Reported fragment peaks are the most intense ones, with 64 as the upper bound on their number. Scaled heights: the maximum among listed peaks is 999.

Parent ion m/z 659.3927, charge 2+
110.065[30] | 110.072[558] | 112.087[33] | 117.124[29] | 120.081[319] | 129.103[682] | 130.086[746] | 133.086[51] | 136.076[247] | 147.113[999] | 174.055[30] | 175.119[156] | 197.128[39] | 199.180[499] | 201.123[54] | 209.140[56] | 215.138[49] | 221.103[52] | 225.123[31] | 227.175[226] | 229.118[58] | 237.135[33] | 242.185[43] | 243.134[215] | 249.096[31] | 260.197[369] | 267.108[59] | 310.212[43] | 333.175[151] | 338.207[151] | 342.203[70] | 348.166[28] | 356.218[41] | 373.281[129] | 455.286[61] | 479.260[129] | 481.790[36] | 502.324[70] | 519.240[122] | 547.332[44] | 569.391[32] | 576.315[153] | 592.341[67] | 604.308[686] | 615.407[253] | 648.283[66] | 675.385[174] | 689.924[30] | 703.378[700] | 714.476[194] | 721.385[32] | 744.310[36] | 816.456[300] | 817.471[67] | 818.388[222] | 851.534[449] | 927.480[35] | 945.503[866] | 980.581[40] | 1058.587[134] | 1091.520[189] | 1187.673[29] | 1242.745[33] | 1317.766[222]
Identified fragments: 147.11 y1 +K, 260.20 y2 +L, 373.28 y3 +L, 502.32 y4 +E, 615.41 y5 +I, 714.48 y6 +V, 851.53 y7 +H, 980.58 y8 +E, 547.33 y9^2 +L, 225.12 b2 +[Gln->pyro-Glu]-QL, 338.21 b3 +L, 604.31 b5 +EH, 703.38 b6 +V, 816.46 b7 +I, 945.50 b8 +E, 1058.59 b9 +L, 129.10 y1-H2O, 130.09 y1-NH3, 242.19 y2-H2O, 481.79 y8-H2O^2, 197.13 a2, 310.21 a3, 576.32 a5, 675.39 a6, 199.18 internal LL-CO, 209.14 internal HV-CO, 215.14 internal LE-CO, 227.18 internal LL, 237.14 internal HV, 243.13 internal LE, 249.10 internal EH-H2O, 267.11 internal EH, 342.20 internal VIE, 356.22 internal LLE, 455.29 internal VIEL, 479.26 internal LEHV, 110.07 imm H
Proposed sequence: [Gln->pyro-Glu]-QLLEHVIELLK
Confidence: very high, 99%
Monoisotopic mass: 1316.7704 Da
Precursor error: +0.3 ppm
Intensity explained: 79%

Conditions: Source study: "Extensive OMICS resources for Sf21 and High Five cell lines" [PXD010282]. The study covers Spodoptera frugiperda and Trichoplusia ni. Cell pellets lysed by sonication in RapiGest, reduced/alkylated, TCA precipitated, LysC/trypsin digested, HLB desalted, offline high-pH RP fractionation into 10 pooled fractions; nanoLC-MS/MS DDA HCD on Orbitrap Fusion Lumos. Experimental condition: strain: Sf21; material: cells; extract: tryptic peptides, high pH reversed-phase prefractionated; method: MaxQuant Andromeda peak list, HCD FTMS. The peptides come from proteins digested with trypsin. Fragment peaks have been charge-reduced to 1+ wherever their charge could be determined.